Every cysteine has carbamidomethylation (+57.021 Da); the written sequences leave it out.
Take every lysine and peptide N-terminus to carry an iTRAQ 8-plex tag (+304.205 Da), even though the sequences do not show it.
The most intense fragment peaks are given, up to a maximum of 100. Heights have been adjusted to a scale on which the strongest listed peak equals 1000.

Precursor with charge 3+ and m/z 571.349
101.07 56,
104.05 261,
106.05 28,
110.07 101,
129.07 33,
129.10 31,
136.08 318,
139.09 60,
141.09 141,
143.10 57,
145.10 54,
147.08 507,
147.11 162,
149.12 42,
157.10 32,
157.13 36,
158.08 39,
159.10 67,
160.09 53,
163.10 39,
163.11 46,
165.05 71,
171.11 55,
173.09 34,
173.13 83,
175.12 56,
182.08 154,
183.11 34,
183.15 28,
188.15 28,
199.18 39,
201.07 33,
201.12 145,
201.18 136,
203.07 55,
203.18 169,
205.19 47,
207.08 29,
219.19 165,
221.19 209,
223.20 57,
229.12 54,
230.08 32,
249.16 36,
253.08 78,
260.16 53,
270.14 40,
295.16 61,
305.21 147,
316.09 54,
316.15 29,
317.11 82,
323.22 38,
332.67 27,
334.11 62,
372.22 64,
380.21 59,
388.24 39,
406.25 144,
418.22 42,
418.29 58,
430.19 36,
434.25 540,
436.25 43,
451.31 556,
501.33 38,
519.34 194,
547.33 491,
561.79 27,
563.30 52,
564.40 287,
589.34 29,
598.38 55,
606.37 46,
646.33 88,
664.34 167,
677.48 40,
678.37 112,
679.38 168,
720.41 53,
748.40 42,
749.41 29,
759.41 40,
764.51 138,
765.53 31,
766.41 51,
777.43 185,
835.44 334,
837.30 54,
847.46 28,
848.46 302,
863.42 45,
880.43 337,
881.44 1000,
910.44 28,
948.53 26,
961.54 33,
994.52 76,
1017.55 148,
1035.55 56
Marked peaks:
- y1 +K, 451.31
- y2 +L, 564.40
- y3 +L, 677.48
- y4 +S, 764.51
- b1 +T, 406.25
- b2 +I, 519.34
- b3 +S, 606.37
- b4 +N, 720.41
- b5 +D, 835.44
- b6 +I, 948.53
- b7 +S, 1035.55
- b2-H2O, 501.33
- b7-H2O, 1017.55
- tag ion, 305.21
Top candidate: TISNDISLLK
Estimated confidence: tentative
Alternatives: TLSNDISLLK, tentative
The sequence fits with Ile and with Leu.
Measured neutral mass: 1711.025 Da

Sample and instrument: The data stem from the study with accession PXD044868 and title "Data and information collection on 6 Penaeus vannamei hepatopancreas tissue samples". Biological source: Penaeus vannamei. The sample: material: hepatopancreas; treatment: white spot syndrome virus infection; time: 12 h post infection. The digest was prepared with trypsin. MS used: Q Exactive HF.